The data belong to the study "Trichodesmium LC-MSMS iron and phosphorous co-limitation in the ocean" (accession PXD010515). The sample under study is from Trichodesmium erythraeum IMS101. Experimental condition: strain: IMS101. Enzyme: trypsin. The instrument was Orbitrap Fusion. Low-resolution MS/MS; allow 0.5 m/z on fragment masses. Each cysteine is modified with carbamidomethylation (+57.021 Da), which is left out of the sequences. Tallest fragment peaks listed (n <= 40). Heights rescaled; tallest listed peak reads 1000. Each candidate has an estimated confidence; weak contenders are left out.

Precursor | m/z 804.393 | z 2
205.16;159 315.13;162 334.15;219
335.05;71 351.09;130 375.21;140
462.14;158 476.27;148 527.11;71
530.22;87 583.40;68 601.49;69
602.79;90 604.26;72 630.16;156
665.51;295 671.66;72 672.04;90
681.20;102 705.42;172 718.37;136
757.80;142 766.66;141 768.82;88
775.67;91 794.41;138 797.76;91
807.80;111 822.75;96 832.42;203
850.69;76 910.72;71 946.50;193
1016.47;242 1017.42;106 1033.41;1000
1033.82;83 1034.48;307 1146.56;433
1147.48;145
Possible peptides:
#1 FGEQISNNNQTSLR (0.99)
PTMs: none
Chemical formula: C66H106N22O25
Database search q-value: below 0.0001
Residues the ladder does not order: F1-G2, S12-R14
Matched peaks: 205.16 is b2; 334.15 is b3; 375.21 is y3; 462.14 is b4; 476.27 is y4; 604.26 is y5; 718.37 is y6; 832.42 is y7; 946.50 is y8; 1016.47 is y9-NH3; 1017.42 is y9-NH3+i; 1033.41 is y9; 1146.56 is y10; 1147.48 is y10+i